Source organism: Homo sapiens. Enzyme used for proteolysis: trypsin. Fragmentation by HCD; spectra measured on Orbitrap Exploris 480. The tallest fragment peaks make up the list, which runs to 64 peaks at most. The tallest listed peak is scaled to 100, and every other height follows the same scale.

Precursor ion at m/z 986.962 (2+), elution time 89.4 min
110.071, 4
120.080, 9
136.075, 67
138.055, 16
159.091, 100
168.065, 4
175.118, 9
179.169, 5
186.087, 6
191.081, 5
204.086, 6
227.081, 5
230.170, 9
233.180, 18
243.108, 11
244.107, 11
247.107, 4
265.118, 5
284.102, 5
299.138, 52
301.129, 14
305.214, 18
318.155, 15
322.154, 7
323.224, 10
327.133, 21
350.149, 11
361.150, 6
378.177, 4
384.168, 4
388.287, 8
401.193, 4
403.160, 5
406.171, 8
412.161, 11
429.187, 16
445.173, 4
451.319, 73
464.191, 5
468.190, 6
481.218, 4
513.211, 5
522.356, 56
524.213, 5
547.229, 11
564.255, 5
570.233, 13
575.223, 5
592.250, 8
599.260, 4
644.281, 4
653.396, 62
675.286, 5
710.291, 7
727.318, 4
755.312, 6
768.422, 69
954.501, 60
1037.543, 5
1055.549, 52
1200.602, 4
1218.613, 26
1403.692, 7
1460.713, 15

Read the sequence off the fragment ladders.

Since the precursor at m/z 986.962 has charge 2+, its neutral mass is 1971.909 Da.

Take water plus a proton (19.018) as the start and read the y series from the C-terminus:
y1 451.319: +432.301 = K(+304.21)
y2 522.356: +71.037 = A
y3 653.396: +131.040 = M
y4 768.422: +115.026 = D
y5 954.501: +186.079 = W
y6 1055.549: +101.048 = T
y7 1218.613: +163.064 = Y
y9 1403.692: +185.079 = a gap that may be A + N, or G + Q (this step gives no order)
y10 1460.713: +57.021 = G
From the final y ion to the whole peptide (MH+): 512.20 = residues left unassigned

b ladder as read from the N-terminus, with a proton (1.007) as the base:
b2 327.133: +326.126 = maybe Y + Y
b3 513.211: +186.078 = W
b4 570.233: +57.022 = G
b6 755.312: +185.079 = a gap that may be A + N, or G + Q (this step gives no order)

From these steps alone: [326.126 Da]WG[185.079 Da]YTWDMAK(tmtpro).

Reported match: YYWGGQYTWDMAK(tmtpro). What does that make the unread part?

326.126 Da is YY, whose residues add up to 326.127.
185.079 Da is GQ, whose residues add up to 185.080.
The peptide's calculated mass is 1971.915 Da.

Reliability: 0.99
What each peak is: 451.319: y(1), 522.356: y(2), 653.396: y(3), 768.422: y(4), 954.501: y(5), 1055.549: y(6), 1218.613: y(7), 1403.692: y(9), 1460.713: y(10), 327.133: b(2), 513.211: b(3), 570.233: b(4), 755.312: b(6), 1037.543: y(6)-H2O, 1200.602: y(7)-H2O, 299.138: a(2), 727.318: a(6), 186.087: GQ internal, 243.108: GGQ internal, 244.107: WG internal, 247.107: YT-H2O internal, 265.118: YT internal, 301.129: WGG internal, 322.154: YW-CO internal, 350.149: YW internal, 403.160: TWD internal, 406.171: GGQY internal, 429.187: WGGQ internal, 464.191: YWGG internal, 136.075: imm. Y, 159.091: imm. W, 305.214: cleaved tag